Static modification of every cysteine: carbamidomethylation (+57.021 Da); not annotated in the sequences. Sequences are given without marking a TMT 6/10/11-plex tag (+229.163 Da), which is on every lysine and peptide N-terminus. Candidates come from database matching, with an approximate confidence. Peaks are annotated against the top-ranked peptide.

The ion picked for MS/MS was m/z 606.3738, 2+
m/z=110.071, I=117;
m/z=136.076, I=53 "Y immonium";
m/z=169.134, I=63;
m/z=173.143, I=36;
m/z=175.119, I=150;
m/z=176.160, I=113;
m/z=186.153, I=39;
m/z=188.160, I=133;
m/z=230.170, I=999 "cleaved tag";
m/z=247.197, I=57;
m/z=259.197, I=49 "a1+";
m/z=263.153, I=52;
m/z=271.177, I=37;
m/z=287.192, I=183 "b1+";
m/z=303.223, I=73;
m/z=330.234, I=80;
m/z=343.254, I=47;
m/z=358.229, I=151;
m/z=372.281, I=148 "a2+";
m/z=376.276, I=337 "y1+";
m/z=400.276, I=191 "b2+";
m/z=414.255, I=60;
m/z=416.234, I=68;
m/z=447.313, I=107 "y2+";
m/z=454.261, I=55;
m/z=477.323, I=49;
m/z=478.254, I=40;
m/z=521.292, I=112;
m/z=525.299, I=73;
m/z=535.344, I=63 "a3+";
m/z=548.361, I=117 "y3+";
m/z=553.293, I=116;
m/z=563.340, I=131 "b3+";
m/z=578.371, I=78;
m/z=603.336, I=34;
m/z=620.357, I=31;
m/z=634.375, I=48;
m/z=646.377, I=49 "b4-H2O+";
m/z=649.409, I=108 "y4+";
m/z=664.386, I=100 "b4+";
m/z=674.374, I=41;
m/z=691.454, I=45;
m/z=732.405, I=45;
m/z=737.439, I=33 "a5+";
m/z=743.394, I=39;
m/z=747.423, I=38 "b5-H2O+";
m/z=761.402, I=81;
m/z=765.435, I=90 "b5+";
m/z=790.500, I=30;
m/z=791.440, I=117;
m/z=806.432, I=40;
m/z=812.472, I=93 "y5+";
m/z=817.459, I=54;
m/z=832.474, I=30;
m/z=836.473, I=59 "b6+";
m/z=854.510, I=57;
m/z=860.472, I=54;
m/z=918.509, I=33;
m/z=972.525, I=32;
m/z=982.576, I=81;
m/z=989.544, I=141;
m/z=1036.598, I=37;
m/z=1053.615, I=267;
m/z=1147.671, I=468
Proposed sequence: GLYTTAK [very strong, 99%]
Mods: only the fixed ones; Formula: C50[13C]8H96N10[15N]2O15; Mass error: +0.3 ppm; Intensity explained: 45%; Organism: Homo sapiens

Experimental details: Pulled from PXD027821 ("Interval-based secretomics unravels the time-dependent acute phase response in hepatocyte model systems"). The sample was obtained from Homo sapiens. Experimental condition: material: secretome (cell culture supernatant). The sample was digested using trypsin. Analysis was carried out on Q Exactive.